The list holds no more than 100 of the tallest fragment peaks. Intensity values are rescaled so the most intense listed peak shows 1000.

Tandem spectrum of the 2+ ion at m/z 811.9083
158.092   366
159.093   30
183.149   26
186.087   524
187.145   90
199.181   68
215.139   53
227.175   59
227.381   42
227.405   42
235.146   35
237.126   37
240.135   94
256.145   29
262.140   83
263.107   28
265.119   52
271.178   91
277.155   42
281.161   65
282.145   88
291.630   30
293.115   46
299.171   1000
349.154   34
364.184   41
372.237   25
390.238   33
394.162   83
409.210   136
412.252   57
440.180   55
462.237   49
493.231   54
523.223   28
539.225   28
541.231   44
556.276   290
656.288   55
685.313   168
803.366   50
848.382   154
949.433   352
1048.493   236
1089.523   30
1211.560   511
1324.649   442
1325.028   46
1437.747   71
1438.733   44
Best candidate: NAIIYVTYEFFDK
Posterior probability: 0.99
Elemental formula: C79H111N15O22
Calculated mass: 1621.8028 Da
Bonds covered: 10 of 12
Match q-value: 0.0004
Protein: Asparagine--tRNA ligase (asnS, Q04JK7)
Taxon: Streptococcus pneumoniae
Neutral mass: 1621.802 Da
Stretches of unproven order: N1-A2, D12-K13
Annotation: 262.140 y2 +DK; 409.210 y3 +F; 556.276 y4 +F; 685.313 y5 +E; 848.382 y6 +Y; 949.433 y7 +T; 1048.493 y8 +V; 1211.560 y9 +Y; 1324.649 y10 +I; 1437.747 y11 +I; 186.087 b2 +NA; 299.171 b3 +I; 412.252 b4 +I; 281.161 b3-18; 282.145 b3-17; 158.092 a2; 271.178 a3; 199.181 int. II-28; 227.175 int. II; 265.119 int. TY; 277.155 int. IY; 293.115 int. YE; 364.184 int. YVT; 390.238 int. IIY; 394.162 int. TYE; 440.180 int. YEF; 493.231 int. VTYE; 541.231 int. TYEF

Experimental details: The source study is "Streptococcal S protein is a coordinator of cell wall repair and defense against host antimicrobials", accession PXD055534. The sample originates from Streptococcus pneumoniae D39. Sample details: strain: D39; material: cell lysate; medium: C+Y medium; time: exponential phase (OD600 0.2); extract: GFP-Trap pull-down. The protease used was trypsin. The measurements were made on Orbitrap Exploris 480.